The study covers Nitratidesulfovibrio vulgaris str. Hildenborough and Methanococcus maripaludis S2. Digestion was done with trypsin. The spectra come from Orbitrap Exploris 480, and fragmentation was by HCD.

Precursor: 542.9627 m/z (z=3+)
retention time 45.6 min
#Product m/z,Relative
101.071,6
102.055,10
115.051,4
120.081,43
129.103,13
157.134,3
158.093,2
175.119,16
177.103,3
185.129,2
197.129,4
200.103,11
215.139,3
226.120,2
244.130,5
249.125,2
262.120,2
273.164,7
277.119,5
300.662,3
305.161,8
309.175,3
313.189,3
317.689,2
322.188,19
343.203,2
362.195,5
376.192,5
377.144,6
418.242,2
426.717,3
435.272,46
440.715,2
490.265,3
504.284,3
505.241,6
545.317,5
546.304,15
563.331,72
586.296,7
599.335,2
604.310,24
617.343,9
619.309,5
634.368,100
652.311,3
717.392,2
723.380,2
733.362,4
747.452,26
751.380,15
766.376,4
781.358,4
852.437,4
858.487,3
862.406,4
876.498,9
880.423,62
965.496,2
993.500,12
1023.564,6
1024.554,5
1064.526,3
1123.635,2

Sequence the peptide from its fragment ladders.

In neutral form, the 3+ precursor at m/z 542.9627 has a mass of 1625.866 Da.

y ladder as read from the C-terminus, with water plus a proton (19.018) as the base:
y1 175.119: +156.101 = R
y2 322.188: +147.069 = F
y3 435.272: +113.084 = L/I
y4 563.331: +128.059 = Q
y5 634.368: +71.037 = A
y6 747.452: +113.084 = L/I
y7 876.498: +129.046 = E
y8 1023.564: +147.066 = F
Step from the final y ion to the whole peptide (MH+): 603.31 = residues not identified by this step

b ladder (N-terminus first), start = proton (1.007):
b ion 115.051: +114.044 = perhaps N, or G + G
b ion 262.120: +147.069 = F
b ion 377.144: +115.024 = D
b ion 505.241: +128.097 = K
b ion 604.310: +99.069 = V
b ion 751.380: +147.070 = F
b ion 880.423: +129.043 = E
b ion 993.500: +113.077 = L/I

Result: {114.044}FDKVFELAQLFR, incomplete where a mass is shown. I and L are not distinguished.

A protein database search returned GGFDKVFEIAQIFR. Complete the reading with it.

GG accounts for the 114.044 gap (calc. 114.043).
Its calculated mass is 1625.857 Da, and the precursor gives 1625.866.

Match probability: 0.99
Peak annotations: Imm-Q 101.071, Imm-E 102.055, b2 115.051, Imm-F 120.081, internal IA-28 157.134, y1-17 158.093, y1 175.119, internal IA 185.129, internal AQ 200.103, internal DK 244.130, internal FE-28 249.125, b3 262.120, internal FE 277.119, y2-17 305.161, y5-17(2+) 309.175, internal IAQ 313.189, y5(2+) 317.689, y2 322.188, b7(2+) 376.192, b4 377.144, y3-17 418.242, y3 435.272, b8(2+) 440.715, internal FDKV 490.265, internal KVFE 504.284, b5 505.241, y4-18 545.317, y4-17 546.304, y4 563.331, b6-18 586.296, b6 604.310, y5-17 617.343, y5 634.368, a7 723.380, b7-18 733.362, y6 747.452, b7 751.380, y7-18 858.487, b8-18 862.406, y7 876.498, b8 880.423, b9 993.500, y8 1023.564